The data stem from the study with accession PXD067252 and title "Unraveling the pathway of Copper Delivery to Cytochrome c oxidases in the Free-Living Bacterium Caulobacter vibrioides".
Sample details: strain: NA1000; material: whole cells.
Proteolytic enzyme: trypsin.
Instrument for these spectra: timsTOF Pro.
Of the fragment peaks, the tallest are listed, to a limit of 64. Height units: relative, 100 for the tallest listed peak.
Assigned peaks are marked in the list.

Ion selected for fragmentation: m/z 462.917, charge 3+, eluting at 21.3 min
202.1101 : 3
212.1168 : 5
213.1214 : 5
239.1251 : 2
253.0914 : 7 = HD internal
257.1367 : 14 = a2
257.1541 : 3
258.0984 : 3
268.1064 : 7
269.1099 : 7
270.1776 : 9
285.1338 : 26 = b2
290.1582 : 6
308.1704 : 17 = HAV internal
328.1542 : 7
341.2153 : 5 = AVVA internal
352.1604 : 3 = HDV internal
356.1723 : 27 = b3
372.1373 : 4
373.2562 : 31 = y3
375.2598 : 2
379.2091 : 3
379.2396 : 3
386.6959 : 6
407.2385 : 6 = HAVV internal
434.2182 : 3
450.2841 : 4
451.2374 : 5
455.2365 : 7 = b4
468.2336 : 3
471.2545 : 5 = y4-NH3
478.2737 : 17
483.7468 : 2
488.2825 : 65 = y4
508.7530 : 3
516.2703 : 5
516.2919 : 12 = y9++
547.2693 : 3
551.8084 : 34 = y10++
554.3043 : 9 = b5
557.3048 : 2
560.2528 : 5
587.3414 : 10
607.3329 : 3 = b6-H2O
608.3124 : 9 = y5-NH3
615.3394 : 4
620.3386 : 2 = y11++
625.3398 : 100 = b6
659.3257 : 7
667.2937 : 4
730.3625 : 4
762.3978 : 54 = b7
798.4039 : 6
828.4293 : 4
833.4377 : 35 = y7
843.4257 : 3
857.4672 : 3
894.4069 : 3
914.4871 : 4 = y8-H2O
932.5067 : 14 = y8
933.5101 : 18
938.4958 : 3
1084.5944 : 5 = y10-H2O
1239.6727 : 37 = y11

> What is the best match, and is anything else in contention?
FHAVVAHHDVVR 99%